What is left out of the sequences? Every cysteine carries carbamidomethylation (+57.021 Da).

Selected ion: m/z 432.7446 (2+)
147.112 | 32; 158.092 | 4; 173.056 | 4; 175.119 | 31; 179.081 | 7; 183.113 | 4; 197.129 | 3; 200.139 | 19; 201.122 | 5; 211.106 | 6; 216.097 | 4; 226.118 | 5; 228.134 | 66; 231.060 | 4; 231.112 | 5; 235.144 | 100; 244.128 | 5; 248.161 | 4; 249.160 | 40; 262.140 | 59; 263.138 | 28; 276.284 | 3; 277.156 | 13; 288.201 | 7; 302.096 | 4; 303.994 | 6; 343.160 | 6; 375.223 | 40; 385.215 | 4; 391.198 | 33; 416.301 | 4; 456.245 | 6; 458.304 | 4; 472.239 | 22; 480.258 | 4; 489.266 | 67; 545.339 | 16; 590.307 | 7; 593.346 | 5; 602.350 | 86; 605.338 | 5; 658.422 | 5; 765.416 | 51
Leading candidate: VYINLDK - firm, 99%
Formula: C40H65N9O12
Mass error: -0.7 ppm
Intensity explained: 81%
Bonds covered: 6 of 6
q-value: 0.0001
Order not shown by the fragments: none
Annotated peaks:
m/z 147.112: y1
m/z 200.139: int IN-CO
m/z 228.134: int IN
m/z 235.144: a2
m/z 244.128: y2-H2O
m/z 249.160: int YI-CO
m/z 262.140: y2
m/z 263.138: b2
m/z 277.156: int YI
m/z 343.160: int NLD
m/z 375.223: y3
m/z 391.198: int YIN
m/z 456.245: int INLD
m/z 472.239: y4-NH3
m/z 489.266: y4
m/z 602.350: y5
m/z 765.416: y6

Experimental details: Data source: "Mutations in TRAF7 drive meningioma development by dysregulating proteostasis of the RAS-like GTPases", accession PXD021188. Biological source: Homo sapiens. Conditions of this sample: material: primary meningeal cells; extract: tryptic digest, total proteome. The digesting enzyme was trypsin. Instrument | Q Exactive HF.